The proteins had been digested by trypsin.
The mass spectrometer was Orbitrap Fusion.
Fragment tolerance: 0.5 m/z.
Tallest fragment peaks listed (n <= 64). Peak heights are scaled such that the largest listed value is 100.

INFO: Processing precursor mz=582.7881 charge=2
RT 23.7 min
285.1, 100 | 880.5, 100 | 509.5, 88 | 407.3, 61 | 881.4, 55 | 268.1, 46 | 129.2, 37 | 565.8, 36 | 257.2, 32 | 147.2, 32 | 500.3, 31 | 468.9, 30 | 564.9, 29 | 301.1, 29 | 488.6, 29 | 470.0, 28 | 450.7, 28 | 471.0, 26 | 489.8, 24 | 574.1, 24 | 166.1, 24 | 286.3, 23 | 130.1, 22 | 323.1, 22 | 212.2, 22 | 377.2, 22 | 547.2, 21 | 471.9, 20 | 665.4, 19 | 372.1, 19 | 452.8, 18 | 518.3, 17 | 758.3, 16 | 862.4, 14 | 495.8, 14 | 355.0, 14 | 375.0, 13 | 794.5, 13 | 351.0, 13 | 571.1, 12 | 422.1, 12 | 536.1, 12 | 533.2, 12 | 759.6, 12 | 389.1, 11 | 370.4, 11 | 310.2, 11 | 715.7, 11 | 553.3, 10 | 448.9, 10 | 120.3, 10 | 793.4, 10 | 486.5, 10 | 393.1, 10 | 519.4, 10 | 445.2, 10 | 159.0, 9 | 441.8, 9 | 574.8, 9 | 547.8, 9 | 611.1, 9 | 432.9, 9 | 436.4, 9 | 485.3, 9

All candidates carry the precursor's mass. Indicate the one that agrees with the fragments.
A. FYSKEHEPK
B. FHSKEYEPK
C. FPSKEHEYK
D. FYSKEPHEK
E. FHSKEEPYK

The answer is E. For the b and y ions, the match counts are 2 for A, 9 for B, 3 for C, 4 for D and 12 for E.

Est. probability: 99%
Interpreted peaks:
y1-18	129.2
y1	147.2
a2	257.2
b2	285.1
y2	310.2
b3	372.1
y3	407.3
b4	500.3
y8^2	509.5
y4-18	518.3
y5	665.4
y6	793.4
y7	880.5
y7 iso1	881.4